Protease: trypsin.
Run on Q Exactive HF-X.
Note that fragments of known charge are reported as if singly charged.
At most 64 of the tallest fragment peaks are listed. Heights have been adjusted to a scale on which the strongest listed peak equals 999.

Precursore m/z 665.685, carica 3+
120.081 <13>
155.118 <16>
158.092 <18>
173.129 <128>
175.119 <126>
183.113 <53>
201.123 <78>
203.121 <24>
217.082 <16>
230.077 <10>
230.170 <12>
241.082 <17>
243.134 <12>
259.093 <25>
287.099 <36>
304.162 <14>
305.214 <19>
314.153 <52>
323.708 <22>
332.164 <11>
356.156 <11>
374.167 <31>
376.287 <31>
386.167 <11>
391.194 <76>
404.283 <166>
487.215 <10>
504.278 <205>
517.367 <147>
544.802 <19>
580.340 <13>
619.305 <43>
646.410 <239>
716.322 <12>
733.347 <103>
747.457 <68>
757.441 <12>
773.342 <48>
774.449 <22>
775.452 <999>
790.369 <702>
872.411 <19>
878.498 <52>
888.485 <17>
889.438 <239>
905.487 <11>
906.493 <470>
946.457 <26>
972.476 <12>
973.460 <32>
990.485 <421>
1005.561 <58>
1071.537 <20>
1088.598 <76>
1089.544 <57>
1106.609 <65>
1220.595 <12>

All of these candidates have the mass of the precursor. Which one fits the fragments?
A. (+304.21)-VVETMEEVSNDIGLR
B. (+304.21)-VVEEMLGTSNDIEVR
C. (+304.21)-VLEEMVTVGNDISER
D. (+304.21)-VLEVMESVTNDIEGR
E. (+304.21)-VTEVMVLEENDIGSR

(+304.21)-VLEEMVTVGNDISER, choice C. Looking at matched b and y ions, we get 2 for A, 4 for B, 18 for C, 6 for D and 3 for E.

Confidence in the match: 0.99
Assigned peaks:
175.119	y1 +R
304.162	y2 +E
391.194	y3 +S
504.278	y4 +I
619.305	y5 +D
733.347	y6 +N
790.369	y7 +G
889.438	y8 +V
990.485	y9 +T
1089.544	y10 +V
1220.595	y11 +M
404.283	b1 +(+304.21)-V
517.367	b2 +L
646.410	b3 +E
775.452	b4 +E
906.493	b5 +M
1005.561	b6 +V
1106.609	b7 +T
158.092	y1-NH3
374.167	y3-NH3
716.322	y6-NH3
773.342	y7-NH3
872.411	y8-NH3
972.476	y9-H2O
973.460	y9-NH3
1071.537	y10-H2O
757.441	b4-H2O
888.485	b5-H2O
1088.598	b7-H2O
376.287	a1
747.457	a4
878.498	a5
173.129	internal VT-CO
183.113	internal VT-H2O
201.123	internal VT
217.082	internal SE
230.077	internal ND
241.082	internal EE-H2O
243.134	internal LE
259.093	internal EE
287.099	internal GND
314.153	internal MVT-H2O
332.164	internal MVT
386.167	internal VGND
305.214	whole tag